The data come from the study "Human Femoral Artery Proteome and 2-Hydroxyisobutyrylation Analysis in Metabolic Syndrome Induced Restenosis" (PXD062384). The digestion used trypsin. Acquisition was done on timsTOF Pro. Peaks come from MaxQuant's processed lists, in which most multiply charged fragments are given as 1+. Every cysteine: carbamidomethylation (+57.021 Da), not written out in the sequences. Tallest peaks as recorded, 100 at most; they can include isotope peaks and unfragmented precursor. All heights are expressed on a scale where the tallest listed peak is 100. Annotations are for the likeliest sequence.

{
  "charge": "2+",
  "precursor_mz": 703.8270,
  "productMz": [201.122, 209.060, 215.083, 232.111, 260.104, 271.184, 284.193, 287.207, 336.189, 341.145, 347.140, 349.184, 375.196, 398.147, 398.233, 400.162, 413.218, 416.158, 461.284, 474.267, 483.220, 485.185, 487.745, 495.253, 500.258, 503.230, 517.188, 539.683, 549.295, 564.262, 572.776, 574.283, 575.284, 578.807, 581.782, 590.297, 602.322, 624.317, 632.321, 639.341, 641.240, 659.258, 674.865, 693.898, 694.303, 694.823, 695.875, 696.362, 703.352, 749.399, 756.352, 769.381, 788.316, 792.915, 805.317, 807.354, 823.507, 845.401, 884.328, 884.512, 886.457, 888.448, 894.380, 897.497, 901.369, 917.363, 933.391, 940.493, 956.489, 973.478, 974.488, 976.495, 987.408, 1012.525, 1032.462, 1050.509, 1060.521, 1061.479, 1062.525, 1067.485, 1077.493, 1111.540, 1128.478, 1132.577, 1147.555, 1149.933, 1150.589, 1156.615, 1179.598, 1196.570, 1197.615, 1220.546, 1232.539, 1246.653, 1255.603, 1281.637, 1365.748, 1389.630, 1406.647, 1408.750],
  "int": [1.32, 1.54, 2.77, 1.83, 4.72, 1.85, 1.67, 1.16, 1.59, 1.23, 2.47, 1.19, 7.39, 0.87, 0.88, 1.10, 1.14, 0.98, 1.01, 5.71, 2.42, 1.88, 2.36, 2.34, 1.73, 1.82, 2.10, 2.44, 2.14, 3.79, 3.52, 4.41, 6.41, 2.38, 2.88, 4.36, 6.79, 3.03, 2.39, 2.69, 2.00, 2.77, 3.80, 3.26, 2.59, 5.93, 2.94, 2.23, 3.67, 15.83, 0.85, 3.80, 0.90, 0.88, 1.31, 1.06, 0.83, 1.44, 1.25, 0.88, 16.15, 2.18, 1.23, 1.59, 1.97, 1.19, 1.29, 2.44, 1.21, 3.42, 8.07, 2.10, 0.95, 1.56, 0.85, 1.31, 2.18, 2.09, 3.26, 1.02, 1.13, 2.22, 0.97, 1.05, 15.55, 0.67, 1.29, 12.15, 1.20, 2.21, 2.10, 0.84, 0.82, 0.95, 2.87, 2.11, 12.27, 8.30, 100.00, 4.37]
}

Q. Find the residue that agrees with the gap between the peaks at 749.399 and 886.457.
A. The separation is 137.058, consistent with histidine (H) at residue mass 137.059.

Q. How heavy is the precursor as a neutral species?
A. M = (m/z − 1.00728) × 2 = 1405.639 Da.

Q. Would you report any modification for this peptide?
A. No modifications to list.

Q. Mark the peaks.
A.
a2: 232.111
b2: 260.104
b3: 347.140
y3: 375.196
b4-H2O: 416.158
y4: 474.267
y10(2+): 574.283
y5: 602.322
parent-H2O(2+): 694.823
y6: 749.399
b7: 805.317
y7: 886.457
b8: 933.391
y8: 973.478
b9: 1032.462
y9: 1060.521
y10: 1147.555
b11: 1232.539
parent: 1406.647

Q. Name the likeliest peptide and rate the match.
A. CVSSSHFQVAER
How sure: 0.99